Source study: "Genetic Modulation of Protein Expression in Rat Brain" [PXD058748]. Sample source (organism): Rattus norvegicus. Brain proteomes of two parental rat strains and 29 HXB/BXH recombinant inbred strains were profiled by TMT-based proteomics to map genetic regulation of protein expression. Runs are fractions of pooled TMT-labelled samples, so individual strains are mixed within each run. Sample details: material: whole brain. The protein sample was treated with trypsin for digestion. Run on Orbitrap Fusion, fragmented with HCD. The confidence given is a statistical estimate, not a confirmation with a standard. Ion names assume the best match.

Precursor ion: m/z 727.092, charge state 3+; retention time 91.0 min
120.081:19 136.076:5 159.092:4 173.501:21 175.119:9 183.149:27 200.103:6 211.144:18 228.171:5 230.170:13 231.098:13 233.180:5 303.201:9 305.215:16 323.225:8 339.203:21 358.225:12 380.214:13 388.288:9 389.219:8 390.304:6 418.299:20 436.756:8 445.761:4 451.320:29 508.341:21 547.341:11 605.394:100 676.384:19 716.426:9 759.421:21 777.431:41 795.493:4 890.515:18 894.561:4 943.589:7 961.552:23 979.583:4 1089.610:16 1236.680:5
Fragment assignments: [(451.32, "y1"), (508.34, "y2"), (605.39, "y3"), (303.20, "y3(2+)"), (943.59, "y6"), (418.30, "b1"), (547.34, "b2"), (676.38, "b3"), (777.43, "b4"), (890.52, "b5"), (961.55, "b6"), (1089.61, "b7"), (1236.68, "b8"), (716.43, "y4-NH3"), (759.42, "b4-H2O"), (390.30, "a1"), (183.15, "PL-CO internal"), (200.10, "AQ internal"), (211.14, "PL internal"), (231.10, "ET internal"), (339.20, "PLQ internal"), (120.08, "imm F"), (305.22, "intact tag")]
Candidates:
1. [TMTpro]-LEETLAQFPLQPGK[TMTpro]: 99%
Modified residues: a TMTpro tag on the N-terminus and a TMTpro tag on K14
Monoisotopic mass: 2178.2546 Da
Cleavages seen: 11 of 13
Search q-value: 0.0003
Neutral mass: 2178.254 Da
Residues whose order the peaks leave open: P9-Q11